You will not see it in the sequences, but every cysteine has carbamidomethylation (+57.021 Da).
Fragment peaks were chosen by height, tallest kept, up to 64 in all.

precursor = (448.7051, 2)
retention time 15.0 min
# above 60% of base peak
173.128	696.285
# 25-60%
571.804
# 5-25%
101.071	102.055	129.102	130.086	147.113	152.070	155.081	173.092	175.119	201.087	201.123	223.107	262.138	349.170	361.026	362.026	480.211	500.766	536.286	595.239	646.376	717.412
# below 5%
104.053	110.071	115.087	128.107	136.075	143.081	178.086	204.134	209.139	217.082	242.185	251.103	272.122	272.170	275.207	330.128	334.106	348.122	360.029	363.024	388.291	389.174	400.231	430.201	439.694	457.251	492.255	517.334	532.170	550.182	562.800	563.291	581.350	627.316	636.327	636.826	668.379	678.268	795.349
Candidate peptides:
1) TVTDMSDK - confident
Molecular formula: C35H61N9O16S
Matched intensity: 50%
Bonds covered: 7 of 7
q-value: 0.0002
From protein: Uncharacterized protein (MARPO_0112s0050, A0A2R6WC40)
Neutral mass: 895.396 Da
Order taken from the database: none
Matched peaks:
173.128 → a2
696.285 → y6
129.102 → y1-H2O
201.123 → b2
480.211 → y4
147.113 → y1
349.170 → y3
595.239 → y5
262.138 → y2
130.086 → y1-NH3
217.082 → int(TD)
104.053 → Imm-M
678.268 → y6-H2O
795.349 → y7
334.106 → int(DMS)
389.174 → y7-H2O²⁺
348.122 → int(TDM)

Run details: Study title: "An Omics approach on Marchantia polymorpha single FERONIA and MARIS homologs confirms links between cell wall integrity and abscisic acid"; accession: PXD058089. Sample species: Marchantia polymorpha. Recorded for this sample: run type: fraction series; material: thallus with rhizoids; pooled conditions: Tak-1, Tak-2, Mpfer-1, Mpmri-1; extract: strong cation exchange fractionation; fraction: SCX fraction 7. The digestion used trypsin. Acquisition details: instrument Q Exactive Plus, fragmentation HCD.